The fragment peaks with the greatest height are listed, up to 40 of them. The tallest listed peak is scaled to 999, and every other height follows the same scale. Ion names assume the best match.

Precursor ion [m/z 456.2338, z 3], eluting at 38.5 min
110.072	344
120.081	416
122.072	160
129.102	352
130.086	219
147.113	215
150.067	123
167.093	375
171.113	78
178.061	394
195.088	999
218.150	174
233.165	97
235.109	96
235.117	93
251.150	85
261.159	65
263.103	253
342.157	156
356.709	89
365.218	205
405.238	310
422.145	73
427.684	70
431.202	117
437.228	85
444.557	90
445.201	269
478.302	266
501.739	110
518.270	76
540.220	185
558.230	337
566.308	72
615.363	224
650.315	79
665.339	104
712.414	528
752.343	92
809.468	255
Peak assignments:
147.113: y1 +K
218.150: y2 +A
365.218: y3 +F
478.302: y4 +L
615.363: y5 +H
712.414: y6 +P
356.709: y6 2+
809.468: y7 +P
405.238: y7 2+
437.228: y11 3+
195.088: b2 +GH
342.157: b3 +F
558.230: b5 +DT
752.343: b7 +PP
445.201: b8 2+ +H
501.739: b9 2+ +L
129.102: y1-H2O
130.086: y1-NH3
540.220: b5-H2O
167.093: a2
233.165: internal-LF-CO
235.109: internal-FD-CO
235.117: internal-PH
251.150: internal-HL
261.159: internal-LF
263.103: internal-FD
566.308: internal-PHLFA
110.072: imm(H)
120.081: imm(F)
Possible peptides:
1. GHFDTPPHLFAK - 99%
PTMs: none
Elemental formula: C65H91N17O16
Theoretical neutral mass: 1365.6830 Da
Mass error: -2.5 ppm
Share of listed intensity explained: 84%
Bond coverage: 10 of 11
Protein: MBT domain-containing protein 1 (MBTD1, Q05BQ5)
Residues: 362-373
Precursor neutral mass: 1365.680 Da
Order not shown by the fragments: D4-T5

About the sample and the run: In terms of species, the sample is from Homo sapiens. Ion dissociation was performed by HCD.